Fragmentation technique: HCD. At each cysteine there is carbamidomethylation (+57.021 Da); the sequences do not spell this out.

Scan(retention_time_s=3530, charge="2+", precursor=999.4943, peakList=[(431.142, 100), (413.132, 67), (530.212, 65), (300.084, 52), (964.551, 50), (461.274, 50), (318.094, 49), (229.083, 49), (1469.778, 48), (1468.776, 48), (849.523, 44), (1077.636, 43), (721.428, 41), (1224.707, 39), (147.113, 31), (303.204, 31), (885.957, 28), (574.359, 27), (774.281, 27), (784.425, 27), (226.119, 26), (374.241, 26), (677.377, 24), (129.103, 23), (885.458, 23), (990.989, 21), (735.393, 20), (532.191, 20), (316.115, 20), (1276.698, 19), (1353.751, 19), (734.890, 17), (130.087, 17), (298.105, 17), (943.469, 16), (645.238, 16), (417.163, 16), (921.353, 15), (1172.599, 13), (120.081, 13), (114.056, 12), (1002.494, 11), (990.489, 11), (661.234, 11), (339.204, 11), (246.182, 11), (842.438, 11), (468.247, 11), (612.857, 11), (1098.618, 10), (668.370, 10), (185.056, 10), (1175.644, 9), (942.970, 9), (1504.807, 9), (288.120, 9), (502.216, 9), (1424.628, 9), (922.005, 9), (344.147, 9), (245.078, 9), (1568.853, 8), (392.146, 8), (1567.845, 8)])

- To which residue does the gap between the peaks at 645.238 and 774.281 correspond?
  The peaks are 129.043 apart, matching glutamate (E) with residue mass 129.043.

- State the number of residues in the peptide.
  It contains 18 residues.

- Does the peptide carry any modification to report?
  Yes; acetylation on the N-terminus.

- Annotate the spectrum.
  431.142	b4+
413.132	b4-H2O+
530.212	b5+
300.084	DSD-H2O internal
964.551	y9+
461.274	y5+
318.094	DSD internal
229.083	b2+
1469.778	y13+ 13C
1468.776	y13+
849.523	y8+
1077.636	y10+
721.428	y7+
1224.707	y11+
147.113	y1+
303.204	y3+
885.957	y16++ 13C
574.359	y6+
774.281	b7+
784.425	y14++
374.241	y4+
677.377	y12++
129.103	y1-H2O+
885.458	y16++
990.989	prec-NH3++
735.393	y13++ 13C
316.115	b3+
1353.751	y12+
734.890	y13++
130.087	y1-NH3+
298.105	b3-H2O+
943.469	y17++ 13C
645.238	b6+
417.163	DSDV internal
921.353	b8+
120.081	imm. F
114.056	b1+
990.489	prec-H2O++
246.182	y2+
612.857	y11++
668.370	y12-H2O++
942.970	y17++
288.120	a3+
502.216	a5+
1424.628	b12+
344.147	VDE internal
245.078	DE internal
1568.853	y14+ 13C
392.146	DEF internal
1567.845	y14+

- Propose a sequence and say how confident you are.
  1. (ac)-ADSDVDEFLDKFLSAGVK: 0.99

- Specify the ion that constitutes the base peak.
  At m/z 431.142 the ion is b4+, which denotes the first 4 residues (ADSD), charge 1+.

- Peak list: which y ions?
  y1, y2, y3, y4, y5, y6, y7, y8, y9, y10, y11, y12, y13, y14, y16 and y17.

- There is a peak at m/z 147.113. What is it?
  The ion y1+ gives the peak at m/z 147.113; it corresponds to the last residue (K), charge 1+.

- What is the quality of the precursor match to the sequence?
  Calculation gives m/z 999.4888, hence an error of +5.6 ppm.